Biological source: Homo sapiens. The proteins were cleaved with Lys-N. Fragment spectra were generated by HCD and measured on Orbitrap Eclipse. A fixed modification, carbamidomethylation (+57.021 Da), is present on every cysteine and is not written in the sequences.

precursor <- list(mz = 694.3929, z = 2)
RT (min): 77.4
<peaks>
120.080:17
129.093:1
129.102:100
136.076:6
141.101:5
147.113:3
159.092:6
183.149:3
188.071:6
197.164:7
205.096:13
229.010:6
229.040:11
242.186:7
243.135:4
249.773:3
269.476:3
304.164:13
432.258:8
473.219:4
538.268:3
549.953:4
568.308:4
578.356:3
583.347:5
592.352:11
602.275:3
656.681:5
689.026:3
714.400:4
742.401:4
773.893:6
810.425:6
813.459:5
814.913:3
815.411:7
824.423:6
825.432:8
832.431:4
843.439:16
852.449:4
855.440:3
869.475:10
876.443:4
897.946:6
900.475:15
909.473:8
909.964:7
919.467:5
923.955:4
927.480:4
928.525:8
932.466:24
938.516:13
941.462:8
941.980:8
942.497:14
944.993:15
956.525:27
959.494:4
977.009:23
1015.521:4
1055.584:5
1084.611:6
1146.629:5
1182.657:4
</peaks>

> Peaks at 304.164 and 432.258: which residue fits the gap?
The match is lysine (K): gap 128.094, residue mass 128.095.

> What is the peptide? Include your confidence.
KIELEETIKVW, near certain, 99%

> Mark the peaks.
imm W = 159.092 | y(1)+ = 205.096 | b(2)+ = 242.186 | y(2)+ = 304.164 | y(3)+ = 432.258 | internal-LEET = 473.219 | b(10)-H2O++ = 583.347 | b(10)++ = 592.352 | a(6)+ = 714.400 | b(6)+ = 742.401 | b(7)-H2O+ = 825.432 | b(7)+ = 843.439 | a(8)+ = 928.525 | b(8)-H2O+ = 938.516 | b(8)+ = 956.525 | b(9)+ = 1084.611

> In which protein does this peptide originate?
NADH dehydrogenase [ubiquinone] 1 alpha subcomplex subunit 6 (NDUFA6, P56556), residues 87 to 97.